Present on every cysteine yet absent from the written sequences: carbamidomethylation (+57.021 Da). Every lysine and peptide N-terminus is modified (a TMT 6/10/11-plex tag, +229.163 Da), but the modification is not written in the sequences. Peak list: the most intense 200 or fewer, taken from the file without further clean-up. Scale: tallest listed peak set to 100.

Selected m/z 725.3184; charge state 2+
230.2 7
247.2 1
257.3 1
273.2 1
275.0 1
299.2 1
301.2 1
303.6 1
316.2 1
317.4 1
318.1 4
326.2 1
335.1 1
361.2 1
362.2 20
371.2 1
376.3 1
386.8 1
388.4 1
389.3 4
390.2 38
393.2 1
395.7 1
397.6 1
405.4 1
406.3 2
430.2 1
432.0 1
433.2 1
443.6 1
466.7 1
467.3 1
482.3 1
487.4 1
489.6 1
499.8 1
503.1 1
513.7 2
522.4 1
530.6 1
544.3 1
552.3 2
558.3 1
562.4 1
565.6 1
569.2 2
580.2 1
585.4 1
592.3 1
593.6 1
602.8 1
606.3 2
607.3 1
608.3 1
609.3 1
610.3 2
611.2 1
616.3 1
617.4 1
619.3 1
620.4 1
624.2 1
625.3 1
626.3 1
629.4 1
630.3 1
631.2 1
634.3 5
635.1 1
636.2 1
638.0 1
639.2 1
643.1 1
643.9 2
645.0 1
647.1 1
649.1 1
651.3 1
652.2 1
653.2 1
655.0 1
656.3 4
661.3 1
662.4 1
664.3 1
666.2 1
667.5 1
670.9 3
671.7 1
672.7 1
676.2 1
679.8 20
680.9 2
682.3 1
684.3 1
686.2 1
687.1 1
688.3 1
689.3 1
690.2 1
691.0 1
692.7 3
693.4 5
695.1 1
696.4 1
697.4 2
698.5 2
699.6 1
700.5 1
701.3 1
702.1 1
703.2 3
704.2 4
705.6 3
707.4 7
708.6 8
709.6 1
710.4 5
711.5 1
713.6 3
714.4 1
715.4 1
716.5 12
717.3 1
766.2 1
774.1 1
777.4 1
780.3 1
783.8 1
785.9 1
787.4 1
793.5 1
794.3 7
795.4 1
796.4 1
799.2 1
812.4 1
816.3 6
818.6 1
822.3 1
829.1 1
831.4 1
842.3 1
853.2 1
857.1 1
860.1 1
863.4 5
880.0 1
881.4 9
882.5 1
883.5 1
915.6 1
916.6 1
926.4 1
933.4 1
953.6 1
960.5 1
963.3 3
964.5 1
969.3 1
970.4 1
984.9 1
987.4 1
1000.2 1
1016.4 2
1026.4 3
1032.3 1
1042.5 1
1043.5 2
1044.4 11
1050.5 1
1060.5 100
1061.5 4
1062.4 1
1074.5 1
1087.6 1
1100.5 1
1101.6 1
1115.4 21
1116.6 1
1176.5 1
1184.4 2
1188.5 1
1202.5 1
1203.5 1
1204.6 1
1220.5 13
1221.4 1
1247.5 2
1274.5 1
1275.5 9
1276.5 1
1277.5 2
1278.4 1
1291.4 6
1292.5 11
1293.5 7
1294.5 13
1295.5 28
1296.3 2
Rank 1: CPFCSYACR
Confidence: 99%
Modified residues: only the fixed ones | Precursor mass error: +1.4 ppm | Intensity explained: 49% | From protein: Zinc finger protein Helios (IKZF2, Q9UKS7) | Species: Homo sapiens | Residues whose order the peaks leave open: none
Annotation: 569.2 y4, 656.3 y5, 816.3 y6, 963.3 y7, 1060.5 y8, 390.2 b1, 634.3 b3, 794.3 b4, 881.4 b5, 1044.4 b6, 1115.4 b7, 1275.5 b8, 318.1 y2-NH3, 1043.5 y8-NH3, 863.4 b5-H2O, 1026.4 b6-H2O, 362.2 a1, 1016.4 a6, 716.5 prec-H2O++, 795.4 b4 isotope, 882.5 b5 isotope, 964.5 y7 isotope, 1061.5 y8 isotope, 1116.6 b7 isotope, 1276.5 b8 isotope

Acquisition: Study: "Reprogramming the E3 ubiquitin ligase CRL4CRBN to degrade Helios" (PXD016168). organism=Homo sapiens. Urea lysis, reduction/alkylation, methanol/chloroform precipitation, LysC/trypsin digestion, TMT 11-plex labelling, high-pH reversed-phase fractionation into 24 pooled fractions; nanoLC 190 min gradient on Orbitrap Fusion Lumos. For digestion, trypsin was used. Acquisition details: instrument Orbitrap Fusion Lumos, fragmentation CID. The fragment scans are low resolution (about ±0.5 m/z).